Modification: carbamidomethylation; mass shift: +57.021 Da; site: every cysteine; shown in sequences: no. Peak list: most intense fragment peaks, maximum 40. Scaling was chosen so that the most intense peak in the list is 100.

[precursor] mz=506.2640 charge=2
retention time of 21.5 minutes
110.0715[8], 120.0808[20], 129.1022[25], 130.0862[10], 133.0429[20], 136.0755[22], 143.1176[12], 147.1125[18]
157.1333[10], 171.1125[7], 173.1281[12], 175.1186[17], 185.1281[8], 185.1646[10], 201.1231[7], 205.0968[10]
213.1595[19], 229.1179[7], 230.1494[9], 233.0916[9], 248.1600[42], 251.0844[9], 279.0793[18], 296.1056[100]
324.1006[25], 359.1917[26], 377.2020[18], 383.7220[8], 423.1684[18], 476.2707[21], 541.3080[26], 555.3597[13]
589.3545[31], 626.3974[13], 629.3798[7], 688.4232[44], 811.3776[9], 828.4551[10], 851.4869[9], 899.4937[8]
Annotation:
y1	147.1125
y2	248.1600
y3	377.2020
y4	476.2707
y5	589.3545
y6	688.4232
y7	851.4869
b2	324.1006
b3	423.1684
y1-H2O	129.1022
y1-NH3	130.0862
y2-H2O	230.1494
y3-H2O	359.1917
a1	133.0429
a2	296.1056
internal-VL-CO	185.1646
internal-VE-CO	201.1231
internal-VL	213.1595
internal-VE	229.1179
immonium Y	136.0755
Top hit: CYVLVETK 50% / CYVIVETK 50%
Neutral mass: 1010.513 Da

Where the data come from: Sample conditions: organism: Homo sapiens; material: ancient dental calculus; protein fraction: insoluble (GuHCl). Proteolysis was carried out with trypsin.